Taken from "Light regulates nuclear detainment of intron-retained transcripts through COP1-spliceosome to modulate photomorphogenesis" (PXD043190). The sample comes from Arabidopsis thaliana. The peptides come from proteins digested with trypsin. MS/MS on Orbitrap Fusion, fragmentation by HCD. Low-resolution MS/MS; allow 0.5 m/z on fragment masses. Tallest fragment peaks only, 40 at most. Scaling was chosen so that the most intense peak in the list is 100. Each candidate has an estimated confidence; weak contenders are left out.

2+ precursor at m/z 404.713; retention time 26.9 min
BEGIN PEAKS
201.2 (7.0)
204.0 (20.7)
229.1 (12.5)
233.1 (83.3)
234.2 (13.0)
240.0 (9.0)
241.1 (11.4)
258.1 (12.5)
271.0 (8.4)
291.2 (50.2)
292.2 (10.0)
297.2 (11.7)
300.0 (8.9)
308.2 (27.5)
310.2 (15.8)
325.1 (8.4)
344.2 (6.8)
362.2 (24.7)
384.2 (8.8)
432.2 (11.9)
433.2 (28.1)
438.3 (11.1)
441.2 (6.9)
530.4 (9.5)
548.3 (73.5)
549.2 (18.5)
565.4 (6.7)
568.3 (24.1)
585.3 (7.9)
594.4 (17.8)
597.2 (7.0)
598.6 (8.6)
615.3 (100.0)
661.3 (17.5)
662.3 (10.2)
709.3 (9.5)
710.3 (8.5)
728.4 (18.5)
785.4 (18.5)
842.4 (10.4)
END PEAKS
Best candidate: FIDAASGK
Confidence: 99%
Modified residues: none; Formula: C36H57N9O12; Monoisotopic mass: 807.4127 Da; Bond coverage: 6 of 7; Order not shown by the fragments: G7-K8
Matched peaks:
BEGIN PEAKS
201.2 (7.0) ?
204.0 (20.7) y2
229.1 (12.5) ?
233.1 (83.3) a2
234.2 (13.0) ?
240.0 (9.0) ?
241.1 (11.4) ?
258.1 (12.5) ?
271.0 (8.4) ?
291.2 (50.2) y3
292.2 (10.0) ?
297.2 (11.7) ?
300.0 (8.9) ?
308.2 (27.5) ?
310.2 (15.8) ?
325.1 (8.4) ?
344.2 (6.8) y4-H2O
362.2 (24.7) y4
384.2 (8.8) ?
432.2 (11.9) ?
433.2 (28.1) y5
438.3 (11.1) ?
441.2 (6.9) ?
530.4 (9.5) ?
548.3 (73.5) y6
549.2 (18.5) y6+i
565.4 (6.7) ?
568.3 (24.1) ?
585.3 (7.9) ?
594.4 (17.8) ?
597.2 (7.0) ?
598.6 (8.6) ?
615.3 (100.0) ?
661.3 (17.5) y7
662.3 (10.2) ?
709.3 (9.5) ?
710.3 (8.5) ?
728.4 (18.5) ?
785.4 (18.5) ?
842.4 (10.4) ?
END PEAKS